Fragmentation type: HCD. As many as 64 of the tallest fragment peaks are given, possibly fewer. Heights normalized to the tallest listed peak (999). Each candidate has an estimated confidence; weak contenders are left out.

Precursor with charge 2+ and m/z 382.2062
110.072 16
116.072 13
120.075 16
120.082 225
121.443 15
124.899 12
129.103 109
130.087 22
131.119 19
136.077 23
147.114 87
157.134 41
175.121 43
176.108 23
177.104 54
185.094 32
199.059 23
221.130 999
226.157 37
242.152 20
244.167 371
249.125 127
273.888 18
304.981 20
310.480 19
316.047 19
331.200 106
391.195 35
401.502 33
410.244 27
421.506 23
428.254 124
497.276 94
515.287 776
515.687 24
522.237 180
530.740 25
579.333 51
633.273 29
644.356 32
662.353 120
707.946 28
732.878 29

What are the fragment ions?
ion	m/z
Imm-F	120.082
y1-H2O	129.103
y1-NH3	130.087
y1	147.114
SP internal	185.094
a2	221.130
y2-H2O	226.157
y2	244.167
b2	249.125
y3	331.200
y4-H2O	410.244
y4	428.254
y5-H2O	497.276
y5	515.287
y6	662.353

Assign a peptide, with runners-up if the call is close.
TFSPSPK - confident, 99%

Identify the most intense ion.
m/z 221.130 is assigned as a2, that is, the first 2 residues (TF), charge 1+, minus CO.

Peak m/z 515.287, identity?
Ion y5 is the peak at m/z 515.287: the last 5 residues (SPSPK), charge 1+.